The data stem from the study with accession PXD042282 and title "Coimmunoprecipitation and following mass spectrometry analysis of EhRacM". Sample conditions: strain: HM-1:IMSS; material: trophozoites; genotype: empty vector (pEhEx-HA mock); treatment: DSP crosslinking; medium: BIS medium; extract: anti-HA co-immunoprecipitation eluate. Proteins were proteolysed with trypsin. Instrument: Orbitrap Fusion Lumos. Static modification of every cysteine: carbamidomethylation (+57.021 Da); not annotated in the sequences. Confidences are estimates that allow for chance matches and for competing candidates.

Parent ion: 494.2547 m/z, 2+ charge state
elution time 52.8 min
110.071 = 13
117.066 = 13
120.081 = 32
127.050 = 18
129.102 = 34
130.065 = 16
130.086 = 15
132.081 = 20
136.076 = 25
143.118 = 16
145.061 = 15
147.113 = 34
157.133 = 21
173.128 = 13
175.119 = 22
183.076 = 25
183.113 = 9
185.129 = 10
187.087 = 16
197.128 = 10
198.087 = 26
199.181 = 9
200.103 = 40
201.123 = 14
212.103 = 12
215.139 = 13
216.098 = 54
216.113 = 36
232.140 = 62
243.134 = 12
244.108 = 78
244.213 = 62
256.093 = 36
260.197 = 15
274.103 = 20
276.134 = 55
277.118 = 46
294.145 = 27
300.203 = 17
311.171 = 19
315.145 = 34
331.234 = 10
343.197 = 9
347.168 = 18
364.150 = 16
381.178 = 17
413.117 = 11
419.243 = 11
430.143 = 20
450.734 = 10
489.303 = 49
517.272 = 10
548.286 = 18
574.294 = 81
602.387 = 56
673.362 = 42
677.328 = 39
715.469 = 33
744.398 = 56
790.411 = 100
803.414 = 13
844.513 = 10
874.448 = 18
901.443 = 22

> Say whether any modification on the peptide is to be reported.
Yes, namely deamidation on N8.

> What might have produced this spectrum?
- GWAVGGIN(deam)GR | confident, 99%

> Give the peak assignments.
ion	m/z
y1+	175.119
a2+	216.113
y2+	232.140
b2+	244.108
b3+	315.145
y3+	347.168
y5+	517.272
y6+	574.294
y7+	673.362
y8+	744.398

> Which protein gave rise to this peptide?
Ankyrin repeat protein, putative (EHI_155190, C4LW73), residues 605 to 614.

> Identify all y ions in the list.
y1, y2, y3, y5, y6, y7 and y8.

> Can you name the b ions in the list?
b2 and b3.